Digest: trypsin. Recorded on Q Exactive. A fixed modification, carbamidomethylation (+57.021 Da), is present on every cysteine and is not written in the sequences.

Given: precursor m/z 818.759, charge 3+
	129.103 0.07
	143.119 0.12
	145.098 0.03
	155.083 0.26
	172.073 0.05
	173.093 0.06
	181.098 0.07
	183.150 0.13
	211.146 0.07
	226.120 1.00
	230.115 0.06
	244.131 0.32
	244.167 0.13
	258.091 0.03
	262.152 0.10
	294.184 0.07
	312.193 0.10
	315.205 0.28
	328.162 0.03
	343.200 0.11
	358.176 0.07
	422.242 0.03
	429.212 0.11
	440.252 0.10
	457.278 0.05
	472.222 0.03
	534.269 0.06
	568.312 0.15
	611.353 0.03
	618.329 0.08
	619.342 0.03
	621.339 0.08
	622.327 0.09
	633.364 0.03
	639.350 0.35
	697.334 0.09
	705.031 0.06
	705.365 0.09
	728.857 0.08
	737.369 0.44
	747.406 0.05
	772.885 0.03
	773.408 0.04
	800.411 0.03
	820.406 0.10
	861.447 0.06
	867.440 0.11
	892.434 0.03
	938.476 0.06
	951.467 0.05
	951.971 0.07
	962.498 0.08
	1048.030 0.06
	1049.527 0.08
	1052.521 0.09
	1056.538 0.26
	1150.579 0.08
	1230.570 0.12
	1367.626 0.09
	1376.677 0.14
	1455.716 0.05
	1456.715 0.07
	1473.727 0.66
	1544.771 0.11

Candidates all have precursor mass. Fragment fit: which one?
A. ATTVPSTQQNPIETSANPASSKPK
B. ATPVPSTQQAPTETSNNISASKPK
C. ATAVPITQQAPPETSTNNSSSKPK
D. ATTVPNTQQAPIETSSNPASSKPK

C fits best.

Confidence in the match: very high
Ions assigned: 129.103 is y1-H2O | 145.098 is a2 | 155.083 is b2-H2O | 173.093 is b2 | 183.150 is internal PI-CO | 211.146 is internal PI | 226.120 is b3-H2O | 230.115 is internal TQ | 244.131 is b3 | 244.167 is y2 | 294.184 is internal PIT-H2O | 312.193 is internal PIT | 315.205 is a4 | 328.162 is internal QQA | 343.200 is b4 | 358.176 is internal TQQ | 422.242 is b5-H2O | 429.212 is internal TQQA | 440.252 is b5 | 568.312 is internal PITQQ | 633.364 is y6 | 639.350 is internal PITQQA | 728.857 is y14-NH3++ | 737.369 is y14++ | 747.406 is y7 | 772.885 is y15++ | 861.447 is y8 | 892.434 is y17-NH3++ | 951.467 is y18++ | 951.971 is y18++ M+1 | 962.498 is y9 | 1048.030 is y20-NH3++ | 1049.527 is y10 | 1056.538 is y20++ | 1150.579 is y11 | 1376.677 is y13 | 1455.716 is y14-H2O | 1456.715 is y14-NH3 | 1473.727 is y14 | 1544.771 is y15